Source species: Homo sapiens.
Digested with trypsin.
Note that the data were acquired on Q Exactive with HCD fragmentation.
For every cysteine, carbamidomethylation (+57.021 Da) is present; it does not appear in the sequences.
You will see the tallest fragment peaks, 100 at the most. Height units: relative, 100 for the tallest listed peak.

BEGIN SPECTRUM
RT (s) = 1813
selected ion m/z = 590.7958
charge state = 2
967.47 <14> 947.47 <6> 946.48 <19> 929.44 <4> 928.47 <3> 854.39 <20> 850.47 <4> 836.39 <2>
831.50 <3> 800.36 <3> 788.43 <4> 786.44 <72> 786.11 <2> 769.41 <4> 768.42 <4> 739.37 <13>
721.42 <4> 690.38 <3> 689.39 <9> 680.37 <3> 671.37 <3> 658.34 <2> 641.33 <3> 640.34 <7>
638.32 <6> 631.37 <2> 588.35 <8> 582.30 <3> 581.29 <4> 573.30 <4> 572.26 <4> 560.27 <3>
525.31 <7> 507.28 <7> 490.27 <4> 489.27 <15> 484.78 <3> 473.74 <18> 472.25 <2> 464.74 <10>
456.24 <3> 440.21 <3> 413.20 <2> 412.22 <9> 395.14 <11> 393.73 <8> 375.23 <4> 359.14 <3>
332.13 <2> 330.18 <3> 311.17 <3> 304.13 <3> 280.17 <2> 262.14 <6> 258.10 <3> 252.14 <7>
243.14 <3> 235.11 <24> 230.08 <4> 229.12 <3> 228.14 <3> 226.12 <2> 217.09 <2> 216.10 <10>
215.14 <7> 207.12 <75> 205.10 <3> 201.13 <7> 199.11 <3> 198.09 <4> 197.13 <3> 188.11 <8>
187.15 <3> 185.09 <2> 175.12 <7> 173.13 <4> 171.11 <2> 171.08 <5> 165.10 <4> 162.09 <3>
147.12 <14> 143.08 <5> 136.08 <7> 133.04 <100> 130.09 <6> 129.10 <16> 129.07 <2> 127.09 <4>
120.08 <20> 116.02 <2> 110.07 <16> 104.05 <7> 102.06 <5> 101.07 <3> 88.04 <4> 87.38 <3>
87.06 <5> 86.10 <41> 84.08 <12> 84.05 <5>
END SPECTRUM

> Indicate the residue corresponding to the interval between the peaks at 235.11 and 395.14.
Gap: 160.03 | Match: cysteine (C) with carbamidomethylation | Residue mass: 160.03

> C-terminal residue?
Residue: lysine (K).

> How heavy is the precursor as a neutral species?
Evaluating 2 × (m/z − 1.00728) gives 1179.577 Da.

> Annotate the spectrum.
147.12,y1
262.14,y2
375.23,y3
489.27,y4
588.35,y5
689.39,y6
786.44,y7
393.73,y7++
946.48,y8
473.74,y8++
235.11,b2
395.14,b3
129.10,y1-H2O
130.09,y1-NH3
671.37,y6-H2O
769.41,y7-NH3
928.47,y8-H2O
929.44,y8-NH3
464.74,y8-H2O++
207.12,a2
173.13,TV-CO internal
199.11,PT internal
201.13,TV internal
228.14,NL internal
229.12,LD internal
258.10,CP internal
359.14,CPT internal
412.22,PTVN internal
525.31,PTVNL internal
640.34,PTVNLD internal
84.08,immonium K-NH3
86.10,immonium L/I
87.06,immonium N
88.04,immonium D
120.08,immonium F
133.04,immonium C(cam)

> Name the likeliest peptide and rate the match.
SFCPTVNLDK
Chance of being right: 99%

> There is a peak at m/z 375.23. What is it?
The peak at m/z 375.23 is assigned to y3, which represents the last 3 residues (LDK), charge 1+.

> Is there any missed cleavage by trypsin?
None present.

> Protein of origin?
Large ribosomal subunit protein uL15 (RPL27A, P46776), residues 68 to 77.

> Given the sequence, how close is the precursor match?
Compared with the calculated m/z (590.7870), the error amounts to +14.9 ppm.